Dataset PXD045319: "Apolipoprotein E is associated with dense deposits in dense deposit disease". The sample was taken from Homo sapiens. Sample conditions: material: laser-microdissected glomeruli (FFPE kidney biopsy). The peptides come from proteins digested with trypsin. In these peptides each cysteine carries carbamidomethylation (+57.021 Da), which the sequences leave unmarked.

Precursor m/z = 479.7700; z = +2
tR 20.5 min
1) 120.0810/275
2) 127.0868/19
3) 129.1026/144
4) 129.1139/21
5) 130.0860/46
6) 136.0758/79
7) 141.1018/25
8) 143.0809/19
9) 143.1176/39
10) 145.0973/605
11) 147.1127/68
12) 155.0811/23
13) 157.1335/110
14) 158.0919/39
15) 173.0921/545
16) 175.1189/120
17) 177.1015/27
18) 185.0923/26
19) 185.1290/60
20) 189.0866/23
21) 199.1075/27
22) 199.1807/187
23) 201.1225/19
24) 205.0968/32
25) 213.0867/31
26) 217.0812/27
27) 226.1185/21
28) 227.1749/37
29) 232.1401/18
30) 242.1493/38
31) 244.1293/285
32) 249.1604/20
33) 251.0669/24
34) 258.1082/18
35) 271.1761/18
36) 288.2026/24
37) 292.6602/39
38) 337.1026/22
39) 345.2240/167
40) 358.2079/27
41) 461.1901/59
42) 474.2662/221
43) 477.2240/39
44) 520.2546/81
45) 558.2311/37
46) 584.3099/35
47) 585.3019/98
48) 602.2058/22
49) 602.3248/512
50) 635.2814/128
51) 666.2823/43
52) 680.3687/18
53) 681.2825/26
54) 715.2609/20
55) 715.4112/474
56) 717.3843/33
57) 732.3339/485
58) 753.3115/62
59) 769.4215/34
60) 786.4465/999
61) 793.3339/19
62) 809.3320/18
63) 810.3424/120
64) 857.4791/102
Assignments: 786.4465 (y7), 145.0973 (a2), 173.0921 (b2), 602.3248 (y5), 715.4112 (y6), 244.1293 (b3), 474.2662 (y4), 345.2240 (y3), 175.1189 (y1), 157.1335 (int AL-CO), 857.4791 (y8), 585.3019 (y5-NH3), 185.1290 (int AL), 292.6602 (y5-H2O^2), 158.0919 (y1-NH3), 242.1493 (int LQ), 584.3099 (y5-H2O), 769.4215 (y7-NH3), 358.2079 (y6^2), 288.2026 (y2), 155.0811 (b2-H2O), 129.1139 (imm(R)), 226.1185 (b3-H2O), 143.0809 (int AA), 258.1082 (int QE), 271.1761 (y2-NH3)
Sequence: TAALQEGLR
Chance of being right: 99%
Mods: none | Chemical formula: C40H71N13O14 | Calculated mass: 957.5243 Da | Mass error: +1.1 ppm | Matched intensity: 66% | Taxon: Homo sapiens | Measured neutral mass: 957.525 Da